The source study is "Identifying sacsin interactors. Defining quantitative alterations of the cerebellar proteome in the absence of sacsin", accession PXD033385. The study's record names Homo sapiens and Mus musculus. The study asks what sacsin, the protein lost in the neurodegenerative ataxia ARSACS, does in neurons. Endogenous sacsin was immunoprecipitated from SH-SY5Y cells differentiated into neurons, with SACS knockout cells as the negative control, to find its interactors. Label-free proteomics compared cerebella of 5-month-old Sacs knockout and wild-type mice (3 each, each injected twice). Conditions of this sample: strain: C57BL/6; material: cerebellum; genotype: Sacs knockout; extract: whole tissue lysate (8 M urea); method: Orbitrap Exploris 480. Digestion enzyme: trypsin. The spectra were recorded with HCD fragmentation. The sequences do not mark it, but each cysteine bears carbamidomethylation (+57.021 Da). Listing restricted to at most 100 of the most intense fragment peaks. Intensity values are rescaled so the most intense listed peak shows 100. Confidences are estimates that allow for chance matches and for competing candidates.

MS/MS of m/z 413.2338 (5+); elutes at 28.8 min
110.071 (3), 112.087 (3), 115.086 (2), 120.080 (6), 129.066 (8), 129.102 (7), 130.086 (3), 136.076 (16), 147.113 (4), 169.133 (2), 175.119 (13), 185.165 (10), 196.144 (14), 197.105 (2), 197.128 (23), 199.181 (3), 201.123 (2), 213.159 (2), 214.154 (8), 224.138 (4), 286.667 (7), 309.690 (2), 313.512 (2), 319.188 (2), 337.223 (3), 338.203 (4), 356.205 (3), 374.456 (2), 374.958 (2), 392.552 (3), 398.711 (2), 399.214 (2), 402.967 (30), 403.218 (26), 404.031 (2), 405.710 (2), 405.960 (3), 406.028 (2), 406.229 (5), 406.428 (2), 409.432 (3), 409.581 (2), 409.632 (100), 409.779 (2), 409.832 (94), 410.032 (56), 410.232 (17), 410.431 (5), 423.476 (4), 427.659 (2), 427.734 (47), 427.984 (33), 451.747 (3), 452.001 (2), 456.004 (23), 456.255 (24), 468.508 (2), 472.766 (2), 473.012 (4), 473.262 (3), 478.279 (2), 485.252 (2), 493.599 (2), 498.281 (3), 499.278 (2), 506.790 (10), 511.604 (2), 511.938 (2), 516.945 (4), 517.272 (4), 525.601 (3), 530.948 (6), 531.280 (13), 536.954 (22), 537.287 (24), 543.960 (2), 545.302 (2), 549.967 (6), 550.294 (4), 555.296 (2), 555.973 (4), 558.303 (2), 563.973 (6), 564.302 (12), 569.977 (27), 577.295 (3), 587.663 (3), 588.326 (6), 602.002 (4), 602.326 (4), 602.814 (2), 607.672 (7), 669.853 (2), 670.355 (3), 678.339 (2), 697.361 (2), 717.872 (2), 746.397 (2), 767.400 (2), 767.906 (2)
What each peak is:
  175.119 y1
  130.086 y3+++
  286.667 y5++
  478.279 y8++
  319.188 y8+++
  506.790 y9++
  338.203 y9+++
  588.326 y10++
  392.552 y10+++
  669.853 y11++
  536.954 y13+++
  569.977 y14+++
  607.672 y15+++
  555.296 y5-NH3
  356.205 y6-NH3++
  498.281 y9-NH3++
  224.138 b2-H2O
  337.223 b3-H2O
  517.272 b8-NH3++
  545.302 b9-H2O++
  602.326 b10-H2O++
  602.814 b10-NH3++
  214.154 a2
  409.632 prec-H2O^5
  409.832 prec-NH3^5
  112.087 imm. R-NH3
  136.076 imm. Y
  410.032 prec-NH3^5 iso1
  410.232 prec-NH3^5 iso2
  410.431 prec-NH3^5 iso3
  537.287 y13+++ iso1
  670.355 y11++ iso1
Sequence: QILVNRYYGNIRPSGRR
Reliability: 0.99
Modifications: none
Bond coverage: 10 of 16
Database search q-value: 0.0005
Protein's organism: Mus musculus
Precursor neutral mass: 2061.133 Da
Residues the ladder does not order: Q1-I2, N5-R6, N10-R12, P13-S14, G15-R16